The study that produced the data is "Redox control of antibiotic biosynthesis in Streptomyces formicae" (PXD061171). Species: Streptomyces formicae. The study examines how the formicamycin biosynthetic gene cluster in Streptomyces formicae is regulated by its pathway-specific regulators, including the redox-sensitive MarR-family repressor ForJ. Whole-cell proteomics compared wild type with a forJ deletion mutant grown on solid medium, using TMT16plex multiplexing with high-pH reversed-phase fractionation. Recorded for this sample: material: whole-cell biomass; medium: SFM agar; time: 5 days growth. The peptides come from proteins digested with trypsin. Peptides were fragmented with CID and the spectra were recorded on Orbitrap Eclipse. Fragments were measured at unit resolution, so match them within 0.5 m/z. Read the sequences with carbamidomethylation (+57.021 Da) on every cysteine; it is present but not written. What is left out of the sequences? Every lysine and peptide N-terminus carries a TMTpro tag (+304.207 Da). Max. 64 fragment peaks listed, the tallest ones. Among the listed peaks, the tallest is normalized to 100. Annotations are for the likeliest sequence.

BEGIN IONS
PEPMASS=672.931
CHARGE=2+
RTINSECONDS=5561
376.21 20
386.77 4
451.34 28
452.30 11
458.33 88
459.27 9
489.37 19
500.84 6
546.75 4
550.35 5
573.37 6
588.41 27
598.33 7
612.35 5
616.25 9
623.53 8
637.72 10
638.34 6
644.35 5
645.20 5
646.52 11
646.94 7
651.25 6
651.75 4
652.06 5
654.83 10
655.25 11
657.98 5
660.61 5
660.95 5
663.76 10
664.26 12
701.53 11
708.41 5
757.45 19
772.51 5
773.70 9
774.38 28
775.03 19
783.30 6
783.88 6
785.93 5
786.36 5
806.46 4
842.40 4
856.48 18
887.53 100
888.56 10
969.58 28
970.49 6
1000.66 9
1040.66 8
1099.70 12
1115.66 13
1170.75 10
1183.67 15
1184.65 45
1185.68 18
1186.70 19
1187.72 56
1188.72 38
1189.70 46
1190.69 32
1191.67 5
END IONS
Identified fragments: 887.53 (b6), 458.33 (y4), 969.58 (y9), 588.41 (b3), 376.21 (b1), 757.45 (y7), 489.37 (b2), 856.48 (y8), 664.26 (parent-18^2+), 1099.70 (b8), 701.53 (b4), 888.56 (b6 M+1), 1170.75 (b9), 1000.66 (b7), 459.27 (y4 M+1), 970.49 (y9 M+1), 573.37 (y5), 644.35 (y6), 772.51 (b5)
Candidates, best first: {"ALVLADLVAR": 0.99}
Modifications: only the fixed ones | Calculated mass: 1343.8461 Da | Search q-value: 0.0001 | Source protein: Uncharacterized protein (KY5_3656c, A0A291QB41) | Position in protein: 16-25 | Observed mass: 1343.847 Da